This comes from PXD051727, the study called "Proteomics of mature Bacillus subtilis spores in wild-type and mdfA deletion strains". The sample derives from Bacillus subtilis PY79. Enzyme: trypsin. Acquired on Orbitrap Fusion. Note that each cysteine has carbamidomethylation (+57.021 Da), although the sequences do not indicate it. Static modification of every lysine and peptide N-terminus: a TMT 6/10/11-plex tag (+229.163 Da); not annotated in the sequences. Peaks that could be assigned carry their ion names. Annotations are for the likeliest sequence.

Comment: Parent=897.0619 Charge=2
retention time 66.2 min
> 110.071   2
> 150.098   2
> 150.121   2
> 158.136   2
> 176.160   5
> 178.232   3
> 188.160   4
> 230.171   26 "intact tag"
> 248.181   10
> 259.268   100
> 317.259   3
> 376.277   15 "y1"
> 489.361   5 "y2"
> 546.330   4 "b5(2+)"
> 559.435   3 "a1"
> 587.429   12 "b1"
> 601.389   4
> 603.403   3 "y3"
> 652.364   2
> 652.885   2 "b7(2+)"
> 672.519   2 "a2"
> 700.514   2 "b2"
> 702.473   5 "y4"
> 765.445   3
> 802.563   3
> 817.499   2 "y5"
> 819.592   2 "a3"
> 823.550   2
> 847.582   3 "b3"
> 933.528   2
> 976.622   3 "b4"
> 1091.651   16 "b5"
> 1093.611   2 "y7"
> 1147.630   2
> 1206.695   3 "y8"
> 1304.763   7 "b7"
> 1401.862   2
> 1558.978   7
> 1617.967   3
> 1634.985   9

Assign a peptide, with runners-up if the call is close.
KLFEDVNIK, secure

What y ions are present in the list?
y1, y2, y3, y4, y5, y7 and y8.

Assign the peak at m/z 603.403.
Peak at m/z 603.403, assigned y3: the last 3 residues (NIK), charge 1+.

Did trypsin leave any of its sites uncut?
Total missed: 1 (after K1).

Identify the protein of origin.
Uncharacterized ABC transporter ATP-binding protein YkpA (ykpA, O31716), residues 15 to 23.